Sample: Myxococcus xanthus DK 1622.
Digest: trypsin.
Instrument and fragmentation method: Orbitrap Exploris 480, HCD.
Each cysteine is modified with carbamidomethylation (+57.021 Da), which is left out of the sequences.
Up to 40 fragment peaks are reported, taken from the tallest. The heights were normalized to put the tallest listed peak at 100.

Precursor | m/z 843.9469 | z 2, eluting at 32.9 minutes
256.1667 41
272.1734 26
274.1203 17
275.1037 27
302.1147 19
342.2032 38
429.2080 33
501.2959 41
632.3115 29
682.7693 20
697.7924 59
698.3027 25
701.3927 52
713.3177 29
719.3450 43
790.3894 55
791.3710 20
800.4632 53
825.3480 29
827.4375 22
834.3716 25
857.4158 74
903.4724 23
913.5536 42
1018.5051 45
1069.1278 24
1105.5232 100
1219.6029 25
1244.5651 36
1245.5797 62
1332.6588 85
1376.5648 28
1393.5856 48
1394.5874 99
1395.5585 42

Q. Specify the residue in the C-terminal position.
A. Arginine, R.

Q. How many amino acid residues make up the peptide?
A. It has 17 residues.

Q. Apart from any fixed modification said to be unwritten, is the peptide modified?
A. Modifications to report: none.

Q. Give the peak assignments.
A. 272.17 [y2+], 632.31 [y6+], 719.35 [y7+], 790.39 [y8+], 903.47 [y9+], 1018.51 [y10+], 1105.52 [y11+], 1332.66 [y13+], 256.17 [b3+]

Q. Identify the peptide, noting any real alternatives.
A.
1) ALAVNLSDLASMGATPR | very high

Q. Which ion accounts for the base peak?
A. For m/z 1105.5232, the assignment is y11+: the last 11 residues (SDLASMGATPR), charge 1+.